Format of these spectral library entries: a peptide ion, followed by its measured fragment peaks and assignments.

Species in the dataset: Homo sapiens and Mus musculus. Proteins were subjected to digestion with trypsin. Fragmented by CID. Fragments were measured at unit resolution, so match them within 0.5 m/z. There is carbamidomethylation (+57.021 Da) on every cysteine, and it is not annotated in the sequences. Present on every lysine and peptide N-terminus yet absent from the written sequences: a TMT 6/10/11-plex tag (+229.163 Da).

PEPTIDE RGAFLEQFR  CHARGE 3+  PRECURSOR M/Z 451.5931
[175.07, 13] <y1+>;[230.18, 17];[243.49, 9];[303.65, 9]
[317.25, 14];[322.11, 12] <y2+>;[331.28, 15] <b4++>;[359.10, 15]
[373.61, 16];[376.16, 31];[384.84, 20];[387.44, 24]
[398.60, 18];[415.04, 9];[422.96, 11];[424.37, 11]
[426.05, 9];[426.97, 9];[429.83, 66];[432.03, 22]
[433.19, 22];[435.20, 14];[436.31, 17];[437.24, 20]
[438.46, 21];[442.60, 49];[444.10, 12];[445.60, 45] <precursor-H2O+++>
[446.61, 10];[459.03, 13];[463.28, 100];[465.99, 10]
[470.31, 80];[473.37, 8];[475.80, 9];[497.53, 45]
[502.20, 11];[505.18, 9];[507.25, 9];[516.29, 61] <b7++>
[527.20, 10];[545.20, 8];[549.25, 24];[558.24, 16]
[560.26, 14];[561.19, 9];[562.21, 9];[567.17, 8]
[572.27, 15];[575.70, 10];[579.10, 42] <y4+>;[580.13, 17] <y4+ M+1>
[581.23, 10];[589.94, 37] <b8++>;[598.09, 41];[598.99, 23]
[599.79, 28];[602.59, 9];[613.51, 18];[644.27, 32]
[659.37, 13];[692.26, 15] <y5+>;[745.30, 14];[747.44, 10]
Posterior probability: 90%

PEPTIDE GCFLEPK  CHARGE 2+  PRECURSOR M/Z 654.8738
[230.08, 30];[287.13, 4] <b1+>;[301.32, 9];[329.16, 19]
[376.17, 21] <y1+>;[428.16, 17];[446.98, 9] <b2+>;[472.35, 16]
[473.17, 100] <y2+>;[474.12, 14] <y2+ M+1>;[476.45, 4];[477.35, 9]
[487.88, 3];[566.21, 7] <a3+>;[575.35, 12];[576.42, 5]
[584.11, 10];[594.13, 17] <b3+>;[602.36, 9] <y3+>;[605.05, 4]
[606.32, 12];[609.39, 11];[623.06, 8];[632.27, 4]
[633.23, 5];[636.92, 8];[639.46, 4];[640.24, 4]
[642.98, 6];[645.55, 9];[646.35, 20];[648.79, 11]
[679.28, 5] <a4+>;[704.45, 10];[707.38, 26] <b4+>;[708.58, 4] <b4+ M+1>
[715.25, 8] <y4+>;[716.40, 4] <y4+ M+1>;[734.33, 6];[735.16, 7]
[776.65, 5];[808.36, 8] <a5+>;[809.34, 4];[833.50, 11]
[836.36, 92] <b5+>;[837.59, 27];[862.49, 9] <y5+>;[863.74, 4]
[881.28, 9];[882.35, 20];[951.50, 4];[980.43, 16]
[981.37, 22];[982.25, 4];[1022.49, 5] <y6+>;[1079.41, 7]
[1080.42, 5];[1133.51, 4];[1150.33, 15];[1151.44, 33]
[1152.38, 18];[1153.36, 28];[1154.39, 24];[1155.46, 10]
Posterior probability: 99%

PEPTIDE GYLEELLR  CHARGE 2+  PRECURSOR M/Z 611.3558
[230.09, 7];[271.22, 10];[354.94, 20];[355.86, 28]
[376.23, 9];[401.09, 40] <y3+>;[450.07, 15] <b2+>;[530.29, 46] <y4+>
[531.41, 6] <y4+ M+1>;[545.40, 6] <b3-H2O+>;[563.25, 16] <b3+>;[572.94, 7]
[574.41, 8];[578.08, 14];[580.76, 6];[584.54, 14]
[585.39, 7];[588.02, 8];[589.17, 8];[590.13, 6]
[591.14, 11];[593.09, 11];[593.96, 17];[594.92, 10]
[596.42, 13];[599.52, 19];[600.47, 6];[602.24, 51] <precursor-H2O++>
[605.51, 11];[618.69, 7];[623.51, 6];[643.43, 6]
[651.80, 12];[659.14, 7] <y5+>;[659.75, 6];[661.69, 7]
[671.91, 6];[678.59, 7];[692.26, 71] <b4+>;[693.47, 13]
[706.32, 9];[707.12, 8];[711.78, 8];[719.66, 7]
[724.92, 6];[730.46, 10];[738.00, 7];[772.24, 11] <y6+>
[793.26, 12];[821.41, 100] <b5+>;[822.58, 17] <b5+ M+1>;[855.25, 6]
[856.74, 8];[892.49, 8];[934.38, 46] <b6+>;[935.52, 33]
[992.36, 13];[1047.43, 28] <b7+>;[1048.40, 9] <b7+ M+1>;[1063.39, 14]
[1064.37, 25];[1065.41, 25];[1066.41, 17];[1067.34, 18]
Posterior probability: 99%

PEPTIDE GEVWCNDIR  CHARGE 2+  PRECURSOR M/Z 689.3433
[229.92, 6];[288.15, 64] <y2+>;[289.17, 8];[376.14, 5]
[388.08, 2] <a2+>;[390.11, 3];[416.17, 7] <b2+>;[515.35, 11] <b3+>
[533.24, 3];[576.23, 3];[577.43, 3];[617.07, 3]
[619.33, 2];[627.87, 2];[638.55, 3];[642.29, 6]
[643.08, 6];[643.78, 10];[645.31, 3];[647.18, 3]
[648.94, 4];[650.74, 4];[656.46, 11];[657.60, 7]
[660.90, 3];[661.75, 4];[664.39, 4];[667.93, 8]
[670.33, 3];[671.34, 14];[672.42, 7];[673.37, 5]
[674.21, 7];[675.86, 3];[676.92, 2];[678.88, 2]
[680.31, 23] <precursor-H2O++>;[681.22, 18];[700.64, 5];[701.25, 5] <b4+>
[730.87, 3];[735.02, 3];[735.67, 4];[736.28, 5]
[760.14, 3];[781.28, 2];[823.18, 3];[861.22, 3]
[863.26, 4] <y6+>;[867.16, 5];[875.10, 2];[962.35, 4] <y7+>
[963.88, 3];[975.31, 3] <b6+>;[1073.34, 3];[1090.31, 100] <b7+>
[1091.36, 41] <y8+>;[1203.36, 3];[1204.18, 4];[1219.35, 3]
[1220.45, 6];[1221.35, 7];[1222.24, 8];[1223.48, 8]
Posterior probability: 99%